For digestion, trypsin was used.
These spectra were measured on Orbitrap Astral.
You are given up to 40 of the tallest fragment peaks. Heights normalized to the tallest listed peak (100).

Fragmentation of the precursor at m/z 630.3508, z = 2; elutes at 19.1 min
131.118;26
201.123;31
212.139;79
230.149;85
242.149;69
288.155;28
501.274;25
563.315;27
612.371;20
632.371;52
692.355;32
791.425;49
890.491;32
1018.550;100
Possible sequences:
* LQQVVESTLSR | near certain
PTMs: none | Molecular formula: C53H94N16O19 | Theoretical neutral mass: 1258.6881 Da | Bond coverage: 5 of 10 | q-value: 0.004 | Precursor neutral mass: 1258.687 Da | Order not shown by the fragments: L1-Q2, S7-R11
Assignments:
131.118;26 n/a
201.123;31 int(LS)
212.139;79 n/a
230.149;85 n/a
242.149;69 b2
288.155;28 n/a
501.274;25 n/a
563.315;27 y5
612.371;20 n/a
632.371;52 n/a
692.355;32 y6
791.425;49 y7
890.491;32 y8
1018.550;100 y9